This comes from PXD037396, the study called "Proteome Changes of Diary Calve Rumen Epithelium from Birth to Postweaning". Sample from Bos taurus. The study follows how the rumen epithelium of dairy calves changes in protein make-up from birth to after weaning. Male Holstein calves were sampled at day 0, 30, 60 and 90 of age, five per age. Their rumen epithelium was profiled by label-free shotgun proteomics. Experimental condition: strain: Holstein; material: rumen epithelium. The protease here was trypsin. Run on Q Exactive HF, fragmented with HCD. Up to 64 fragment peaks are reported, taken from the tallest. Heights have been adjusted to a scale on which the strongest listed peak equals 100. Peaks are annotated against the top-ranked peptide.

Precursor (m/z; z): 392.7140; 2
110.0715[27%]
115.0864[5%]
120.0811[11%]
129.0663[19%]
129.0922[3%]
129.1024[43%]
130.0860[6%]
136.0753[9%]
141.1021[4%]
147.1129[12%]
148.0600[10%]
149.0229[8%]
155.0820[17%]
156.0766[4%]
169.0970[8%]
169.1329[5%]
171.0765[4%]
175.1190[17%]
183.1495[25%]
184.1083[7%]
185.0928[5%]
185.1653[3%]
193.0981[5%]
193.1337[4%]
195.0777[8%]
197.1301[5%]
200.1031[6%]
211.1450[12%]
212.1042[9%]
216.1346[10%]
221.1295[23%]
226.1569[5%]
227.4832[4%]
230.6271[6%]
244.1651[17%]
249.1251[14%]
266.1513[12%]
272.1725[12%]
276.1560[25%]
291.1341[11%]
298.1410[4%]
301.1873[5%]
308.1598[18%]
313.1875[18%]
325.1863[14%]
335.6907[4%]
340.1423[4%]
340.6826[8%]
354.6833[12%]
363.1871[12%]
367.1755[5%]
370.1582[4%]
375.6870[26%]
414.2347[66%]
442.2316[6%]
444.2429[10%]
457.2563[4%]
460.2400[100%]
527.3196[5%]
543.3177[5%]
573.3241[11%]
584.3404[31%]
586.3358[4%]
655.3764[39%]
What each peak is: y1 = 148.0600 | y2 = 276.1560 | y3 = 363.1871 | y4 = 460.2400 | y4^2+ = 230.6271 | y5 = 573.3241 | y6^2+ = 335.6907 | b2 = 212.1042 | b3 = 325.1863 | y4-H2O = 442.2316 | b2-NH3 = 195.0777 | b3-NH3 = 308.1598 | a2 = 184.1083 | internal PSK = 313.1875
Assignment: NPLPSKE, high, 99%
PTMs: none; Formula: C34H57N9O12; Theoretical neutral mass: 783.4127 Da; Backbone bonds with an ion: 6 of 6; Precursor neutral mass: 783.413 Da